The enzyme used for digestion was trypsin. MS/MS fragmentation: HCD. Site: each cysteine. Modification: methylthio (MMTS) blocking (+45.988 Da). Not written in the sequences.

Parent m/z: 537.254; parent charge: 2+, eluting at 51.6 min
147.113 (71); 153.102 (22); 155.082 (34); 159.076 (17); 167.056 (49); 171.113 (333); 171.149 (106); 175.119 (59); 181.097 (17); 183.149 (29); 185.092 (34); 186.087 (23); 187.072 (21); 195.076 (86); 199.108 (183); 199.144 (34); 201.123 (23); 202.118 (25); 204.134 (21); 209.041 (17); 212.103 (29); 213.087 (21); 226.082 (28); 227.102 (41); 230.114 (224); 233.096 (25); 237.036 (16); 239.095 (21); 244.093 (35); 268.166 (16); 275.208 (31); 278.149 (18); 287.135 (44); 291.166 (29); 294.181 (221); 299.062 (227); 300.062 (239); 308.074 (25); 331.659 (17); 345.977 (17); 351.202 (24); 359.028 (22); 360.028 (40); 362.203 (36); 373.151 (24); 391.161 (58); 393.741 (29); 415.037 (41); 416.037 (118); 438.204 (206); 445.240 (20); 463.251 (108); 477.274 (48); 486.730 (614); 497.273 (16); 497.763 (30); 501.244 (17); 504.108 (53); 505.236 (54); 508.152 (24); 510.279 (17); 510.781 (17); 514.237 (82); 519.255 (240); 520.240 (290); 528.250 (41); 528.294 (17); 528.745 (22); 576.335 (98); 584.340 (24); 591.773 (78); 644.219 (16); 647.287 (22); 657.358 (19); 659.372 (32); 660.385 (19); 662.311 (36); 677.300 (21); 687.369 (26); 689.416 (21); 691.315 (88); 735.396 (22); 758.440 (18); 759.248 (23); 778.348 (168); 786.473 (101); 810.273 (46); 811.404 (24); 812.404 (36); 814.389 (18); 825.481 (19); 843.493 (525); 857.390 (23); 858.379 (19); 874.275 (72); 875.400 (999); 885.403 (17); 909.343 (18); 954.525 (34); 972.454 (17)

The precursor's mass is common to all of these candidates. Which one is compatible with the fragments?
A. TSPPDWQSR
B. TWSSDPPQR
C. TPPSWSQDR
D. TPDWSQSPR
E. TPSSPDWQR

Answer: C, TPPSWSQDR.

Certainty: 99%
Identified fragments:
| m/z | ion |
|---|---|
| 175.12 | y1+ |
| 505.24 | y4+ |
| 691.32 | y5+ |
| 778.35 | y6+ |
| 875.40 | y7+ |
| 438.20 | y7++ |
| 972.45 | y8+ |
| 486.73 | y8++ |
| 199.11 | b2+ |
| 857.39 | y7-H2O+ |
| 858.38 | y7-NH3+ |
| 181.10 | b2-H2O+ |
| 278.15 | b3-H2O+ |
| 171.11 | a2+ |
| 268.17 | a3+ |
| 528.25 | precursor-H2O++ |
| 528.75 | precursor-NH3++ |
Probable co-eluting peptide: TQGPILTASGK (2+), giving y1+ 147.11, y2+ 204.13, b2+ 230.11, b3+ 287.14, y3+ 291.17, y4+ 362.20, y5+ 463.25, b5+ 497.27, y6+ 576.34, y7+ 689.42, y8+ 786.47, y9+ 843.49